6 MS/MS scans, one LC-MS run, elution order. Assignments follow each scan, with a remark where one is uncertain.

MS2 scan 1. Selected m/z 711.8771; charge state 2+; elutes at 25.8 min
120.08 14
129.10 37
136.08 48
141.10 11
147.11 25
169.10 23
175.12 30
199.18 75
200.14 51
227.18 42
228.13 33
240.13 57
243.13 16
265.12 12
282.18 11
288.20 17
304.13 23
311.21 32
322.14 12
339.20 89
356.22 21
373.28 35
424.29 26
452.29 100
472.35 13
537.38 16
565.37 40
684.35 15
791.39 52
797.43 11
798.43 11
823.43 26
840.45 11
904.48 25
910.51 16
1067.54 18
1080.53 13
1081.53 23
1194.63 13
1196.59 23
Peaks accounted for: 200.14 [a2] | 129.10 [y1-H2O] | 228.13 [b2] | 823.43 [y7] | 147.11 [y1] | 1081.53 [y10+i] | 120.08 [imm. F] | 1080.53 [y10]
Plausible peptides:
1. NLIGEAFKQDASK isolated at M+2 (55%)
2. LLELYESGDKQK (20%)
Measured neutral mass: 1421.740 Da (M+2 peak)

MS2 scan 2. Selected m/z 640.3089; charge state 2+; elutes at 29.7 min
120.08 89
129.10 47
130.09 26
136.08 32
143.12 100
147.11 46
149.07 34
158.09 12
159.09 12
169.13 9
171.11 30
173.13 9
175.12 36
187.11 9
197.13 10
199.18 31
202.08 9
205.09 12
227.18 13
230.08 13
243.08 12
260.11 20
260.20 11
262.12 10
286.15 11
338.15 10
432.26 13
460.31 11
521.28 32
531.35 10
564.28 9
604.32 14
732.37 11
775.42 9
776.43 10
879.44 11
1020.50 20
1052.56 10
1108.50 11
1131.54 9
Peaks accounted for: 143.12 [a2] | 120.08 [imm. F] | 129.10 [y1-H2O] | 147.11 [y1] | 171.11 [b2] | 130.09 [y1-NH3] | 432.26 [y3] | 230.08 [internal ND] | 159.09 [imm. W] | 732.37 [y6] | 879.44 [y7] | 1108.50 [y9] | 262.12 [internal FN] | 202.08 [internal ND-CO]
Plausible peptides:
1. AVNDFNADWVK isolated at M+1 (99%)
Modifications: none | Calculated mass: 1277.6041 Da | Measured neutral mass: 1278.603 Da (M+1 peak)

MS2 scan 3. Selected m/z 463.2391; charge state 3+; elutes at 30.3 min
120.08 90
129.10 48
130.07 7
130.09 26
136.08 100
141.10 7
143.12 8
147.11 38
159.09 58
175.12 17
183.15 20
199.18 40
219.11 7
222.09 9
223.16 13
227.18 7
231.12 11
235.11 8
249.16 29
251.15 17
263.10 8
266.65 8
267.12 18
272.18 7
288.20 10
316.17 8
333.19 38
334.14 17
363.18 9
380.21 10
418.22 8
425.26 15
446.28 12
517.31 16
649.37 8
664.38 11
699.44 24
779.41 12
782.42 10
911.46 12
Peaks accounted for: 120.08 [imm. F] | 159.09 [imm. W] | 129.10 [y1-H2O] | 147.11 [y1] | 333.19 [y2] | 130.09 [y1-NH3] | 334.14 [internal DFA] | 517.31 [y4] | 779.41 [y6] | 446.28 [y3] | 664.38 [y5] | 380.21 [b3] | 363.18 [b3-NH3] | 316.17 [y2-NH3]
Plausible peptides:
1. KHNPMDFALWK isolated at M+1 (99%)
Modifications: none | Calculated mass: 1385.6914 Da | Measured neutral mass: 1386.695 Da (M+1 peak)

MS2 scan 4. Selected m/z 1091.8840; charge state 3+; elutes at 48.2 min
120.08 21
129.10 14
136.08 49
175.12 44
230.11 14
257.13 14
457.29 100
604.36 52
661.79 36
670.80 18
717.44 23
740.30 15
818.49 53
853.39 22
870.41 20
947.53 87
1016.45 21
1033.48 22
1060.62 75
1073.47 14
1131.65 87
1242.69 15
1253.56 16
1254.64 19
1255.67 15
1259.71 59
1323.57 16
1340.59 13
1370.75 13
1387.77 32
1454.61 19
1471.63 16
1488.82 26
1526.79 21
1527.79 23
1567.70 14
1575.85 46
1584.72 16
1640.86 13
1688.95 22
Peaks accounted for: 457.29 [y4] | 947.53 [y8] | 1131.65 [y10] | 1060.62 [y9] | 1259.71 [y11] | 818.49 [y7] | 604.36 [y5] | 136.08 [imm. Y] | 1575.85 [y14] | 175.12 [y1] | 661.79 [b11-H2O²⁺] | 1387.77 [y12] | 1488.82 [y13] | 717.44 [y6] | 1688.95 [y15] | 853.39 [b7-NH3] | 1033.48 [b8] | 120.08 [imm. F] | 1016.45 [b8-NH3] | 870.41 [b7] | 1454.61 [b12-NH3] | 670.80 [b11²⁺] | 1471.63 [b12] | 1323.57 [b11-NH3] | 1253.56 [b10] | 1584.72 [b13] | 1242.69 [y11-NH3] | 740.30 [b6-NH3] | 1567.70 [b13-NH3] | 257.13 [internal QQ] | 230.11 [internal TQ] | 1073.47 [b9-NH3] | 1340.59 [b11] | 1370.75 [y12-NH3]
Plausible peptides:
1. QYDVHNLYGYSMILSTQQAIETLFPGKR isolated at M+1 (99%)
Modifications: none | Calculated mass: 3271.6336 Da | Measured neutral mass: 3272.630 Da (M+1 peak)

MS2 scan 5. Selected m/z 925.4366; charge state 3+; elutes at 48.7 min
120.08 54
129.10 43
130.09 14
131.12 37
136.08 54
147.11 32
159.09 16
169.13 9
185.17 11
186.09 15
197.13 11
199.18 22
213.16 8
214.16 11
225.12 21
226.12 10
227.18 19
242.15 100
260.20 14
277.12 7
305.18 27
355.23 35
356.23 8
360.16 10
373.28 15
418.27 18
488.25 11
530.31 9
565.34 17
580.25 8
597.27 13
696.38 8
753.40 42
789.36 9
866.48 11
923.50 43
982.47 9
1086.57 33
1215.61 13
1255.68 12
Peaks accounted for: 120.08 [imm. F] | 136.08 [imm. Y] | 129.10 [y1-H2O] | 923.50 [y9] | 753.40 [y7] | 1086.57 [y10] | 147.11 [y1] | 305.18 [y3] | 418.27 [y4] | 565.34 [y5] | 159.09 [imm. W] | 186.09 [b2] | 130.09 [y1-NH3] | 1215.61 [y11] | 866.48 [y8] | 226.12 [internal GPA] | 982.47 [b10] | 580.25 [b6-NH3] | 696.38 [y6] | 277.12 [internal FE]
Plausible peptides:
1. GQGPAWANSLFEDNAEYGLGMFLGTK isolated at M+1 (98%)
Modifications: none | Calculated mass: 2772.2854 Da | Measured neutral mass: 2773.288 Da (M+1 peak)

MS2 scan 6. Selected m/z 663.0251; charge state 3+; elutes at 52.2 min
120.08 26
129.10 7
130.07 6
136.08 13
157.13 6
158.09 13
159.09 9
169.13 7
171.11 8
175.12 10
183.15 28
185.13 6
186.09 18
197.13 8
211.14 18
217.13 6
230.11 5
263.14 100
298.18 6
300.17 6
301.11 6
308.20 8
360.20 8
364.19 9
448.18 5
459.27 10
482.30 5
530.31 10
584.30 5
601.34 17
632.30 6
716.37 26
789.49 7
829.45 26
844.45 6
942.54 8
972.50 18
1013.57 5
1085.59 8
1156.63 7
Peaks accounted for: -
Plausible peptides: none found
Measured neutral mass: 1986.053 Da

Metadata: For digestion, trypsin was used. The instrument in this experiment was Q Exactive HF; ions were fragmented by HCD.